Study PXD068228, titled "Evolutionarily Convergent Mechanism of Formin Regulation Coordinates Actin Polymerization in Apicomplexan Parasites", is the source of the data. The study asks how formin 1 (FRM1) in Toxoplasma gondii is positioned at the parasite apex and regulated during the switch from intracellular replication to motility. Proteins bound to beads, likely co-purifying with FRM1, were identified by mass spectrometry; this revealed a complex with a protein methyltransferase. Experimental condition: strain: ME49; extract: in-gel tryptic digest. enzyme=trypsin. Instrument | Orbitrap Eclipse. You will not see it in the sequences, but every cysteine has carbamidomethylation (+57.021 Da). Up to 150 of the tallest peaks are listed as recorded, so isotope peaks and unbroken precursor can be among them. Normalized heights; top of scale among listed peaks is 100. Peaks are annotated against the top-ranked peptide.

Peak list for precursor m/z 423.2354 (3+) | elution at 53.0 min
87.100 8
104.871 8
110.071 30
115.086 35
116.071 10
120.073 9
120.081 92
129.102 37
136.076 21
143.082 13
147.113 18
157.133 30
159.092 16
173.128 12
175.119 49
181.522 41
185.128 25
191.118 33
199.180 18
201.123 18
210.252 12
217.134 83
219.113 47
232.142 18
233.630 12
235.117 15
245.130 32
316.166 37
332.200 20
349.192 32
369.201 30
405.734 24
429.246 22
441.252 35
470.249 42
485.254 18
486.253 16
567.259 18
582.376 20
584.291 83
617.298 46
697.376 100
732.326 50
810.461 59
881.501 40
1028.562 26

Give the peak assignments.
y1 +R 175.119; y2 +G 232.142; y3 +H 369.201; y4 +T 470.249; y5 +N 584.291; y6 +L 697.376; y6^2 349.192; y7 +L 810.461; y7^2 405.734; y8 +A 881.501; y8^2 441.252; y9 +F 1028.562; b2 +AA 143.082; a2 115.086; int. AL-CO 157.133; int. AL 185.128; int. FA-CO 191.118; int. PF-CO 217.134; int. FA 219.113; int. PF 245.130; int. APF 316.166; int. FAL 332.200; imm H 110.071; imm F 120.081

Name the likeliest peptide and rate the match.
AAPFALLNTHGR (prob. 0.99)

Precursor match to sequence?
Theoretical m/z = 423.2350, thus error = +0.8 ppm.

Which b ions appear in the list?
b2.

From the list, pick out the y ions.
y1, y2, y3, y4, y5, y6, y7, y8 and y9.